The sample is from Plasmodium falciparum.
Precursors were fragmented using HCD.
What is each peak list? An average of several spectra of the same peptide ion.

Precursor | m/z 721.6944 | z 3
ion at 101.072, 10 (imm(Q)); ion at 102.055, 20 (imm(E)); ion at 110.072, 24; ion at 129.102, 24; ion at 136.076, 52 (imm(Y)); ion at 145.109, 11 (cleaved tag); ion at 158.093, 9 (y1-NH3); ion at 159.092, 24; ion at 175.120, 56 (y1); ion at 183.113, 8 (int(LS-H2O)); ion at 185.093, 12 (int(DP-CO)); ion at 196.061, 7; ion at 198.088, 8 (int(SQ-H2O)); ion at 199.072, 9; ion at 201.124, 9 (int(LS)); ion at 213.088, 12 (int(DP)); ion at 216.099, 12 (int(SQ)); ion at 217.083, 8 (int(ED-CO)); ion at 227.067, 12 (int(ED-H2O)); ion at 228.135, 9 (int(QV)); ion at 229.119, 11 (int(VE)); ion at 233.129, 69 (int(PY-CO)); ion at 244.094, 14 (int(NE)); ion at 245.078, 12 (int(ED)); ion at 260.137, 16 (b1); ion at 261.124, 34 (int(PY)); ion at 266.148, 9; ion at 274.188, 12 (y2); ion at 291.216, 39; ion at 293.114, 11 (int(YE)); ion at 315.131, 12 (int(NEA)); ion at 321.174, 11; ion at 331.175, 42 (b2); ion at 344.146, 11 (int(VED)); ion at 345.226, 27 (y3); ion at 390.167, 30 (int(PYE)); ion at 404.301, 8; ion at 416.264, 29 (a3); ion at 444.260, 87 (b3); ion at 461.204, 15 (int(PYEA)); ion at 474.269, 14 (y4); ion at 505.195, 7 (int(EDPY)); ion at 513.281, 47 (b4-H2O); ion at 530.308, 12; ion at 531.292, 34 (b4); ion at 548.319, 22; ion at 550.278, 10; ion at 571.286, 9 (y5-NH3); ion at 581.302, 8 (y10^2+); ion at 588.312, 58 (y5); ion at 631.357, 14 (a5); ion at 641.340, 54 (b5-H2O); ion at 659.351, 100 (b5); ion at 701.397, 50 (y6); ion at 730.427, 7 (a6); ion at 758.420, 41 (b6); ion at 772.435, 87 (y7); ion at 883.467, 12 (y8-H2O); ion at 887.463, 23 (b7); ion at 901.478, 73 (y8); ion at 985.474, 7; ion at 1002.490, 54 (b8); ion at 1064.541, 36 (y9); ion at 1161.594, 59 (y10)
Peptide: [+144.1021]-DALSQVEDPYEAINEAVR, 0.99
Molecular formula: C90[13C]3H147N24[15N]O34 | Calculated mass: 2162.0613 Da | Explained intensity: 88% | Residues the ladder does not order: none